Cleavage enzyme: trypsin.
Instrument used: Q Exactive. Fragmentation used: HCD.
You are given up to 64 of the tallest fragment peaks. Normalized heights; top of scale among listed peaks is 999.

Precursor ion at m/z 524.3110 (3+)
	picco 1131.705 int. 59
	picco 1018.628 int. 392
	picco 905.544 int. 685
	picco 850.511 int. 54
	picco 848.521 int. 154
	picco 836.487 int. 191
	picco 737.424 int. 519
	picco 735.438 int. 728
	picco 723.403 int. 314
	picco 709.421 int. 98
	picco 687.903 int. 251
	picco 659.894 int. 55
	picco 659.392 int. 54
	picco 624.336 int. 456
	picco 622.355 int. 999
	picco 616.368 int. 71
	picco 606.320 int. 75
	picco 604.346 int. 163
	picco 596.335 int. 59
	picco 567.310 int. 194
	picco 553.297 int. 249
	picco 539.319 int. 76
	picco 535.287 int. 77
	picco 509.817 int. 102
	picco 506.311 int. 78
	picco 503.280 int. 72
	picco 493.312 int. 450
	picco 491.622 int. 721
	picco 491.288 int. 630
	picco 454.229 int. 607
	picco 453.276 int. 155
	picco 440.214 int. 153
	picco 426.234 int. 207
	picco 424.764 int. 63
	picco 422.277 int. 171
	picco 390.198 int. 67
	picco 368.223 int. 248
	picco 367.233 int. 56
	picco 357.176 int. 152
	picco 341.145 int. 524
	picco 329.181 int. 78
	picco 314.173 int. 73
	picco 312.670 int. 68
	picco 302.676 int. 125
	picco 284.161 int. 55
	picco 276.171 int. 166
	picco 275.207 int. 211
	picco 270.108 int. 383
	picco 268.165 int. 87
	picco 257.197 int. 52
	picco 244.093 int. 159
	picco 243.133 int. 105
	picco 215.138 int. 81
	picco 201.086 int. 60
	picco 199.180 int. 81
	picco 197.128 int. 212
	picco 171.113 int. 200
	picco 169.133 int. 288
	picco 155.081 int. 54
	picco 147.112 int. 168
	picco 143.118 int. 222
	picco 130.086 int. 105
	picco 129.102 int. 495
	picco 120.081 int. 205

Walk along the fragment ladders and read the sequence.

The neutral mass is 1569.911 Da for the 3+ precursor at m/z 524.3110.

Reading the y ions from the C-terminus, with water plus a proton (19.018) as the start:
y1 147.112: +128.094 = K
y2 275.207: +128.095 = K
y3 422.277: +147.070 = F
y4 493.312: +71.035 = A
y5 622.355: +129.043 = E
y6 735.438: +113.083 = L/I
y7 848.521: +113.083 = L/I
y8 905.544: +57.023 = G
y9 1018.628: +113.084 = L/I
y10 1131.705: +113.077 = L/I
The gap from the last y ion to the whole peptide (MH+) is 439.21, which corresponds to a stretch of undetermined residues

b ladder from the N-terminus, baseline proton = 1.007:
b2 197.128: +196.121 = maybe P + V; order not shown
b ion 440.214: +243.086 = maybe D + Q, or E + N, or G + W; order not shown
b ion 553.297: +113.083 = L/I
b ion 723.403: +170.106 = maybe A + V, or G + L/I; order not shown
b ion 836.487: +113.084 = L/I

The steps fix (196.121 Da)(243.086 Da)LLGLLEAFKK, where a mass stands for residues that they leave open. Any L could be I.

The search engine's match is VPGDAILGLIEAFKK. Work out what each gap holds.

- VP: calculated 196.121, observed 196.121
- GDA: calculated 243.086, observed 243.086
Calculated mass 1569.913 Da; observed 1569.911 Da.

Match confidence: 0.99
Fragment assignments: y5 (622.355); y6 (735.438); y14^3 M+1 (491.622); y8 (905.544); y14^3 (491.288); int. PGDAI (454.229); int. PGDA (341.145); y1-H2O (129.102); y4 (493.312); y9 (1018.628); int. PGD (270.108); b8 (723.403); a2 (169.133); y13^2 (687.903); b6 (553.297); y6^2 (368.223); int. LG-CO (143.118); b2 (197.128); y2 (275.207); imm. F (120.081); int. LG (171.113); int. PGDAIL (567.310); b9 (836.487); y3 (422.277); y1 (147.112); int. FK (276.171); y5-H2O (604.346); int. GDA (244.093); y8^2 (453.276); y7 (848.521); b5 (440.214); int. GDAI (357.176); y5-H2O^2 (302.676); int. IE (243.133); y1-NH3 (130.086); y9^2 (509.817); int. IE-CO (215.138); b6-H2O (535.287); int. IEA (314.173); y7^2 (424.764); int. EA (201.086); y10 (1131.705); y12^2 M+1 (659.894); y12^2 (659.392); int. PG (155.081); y2-H2O (257.197)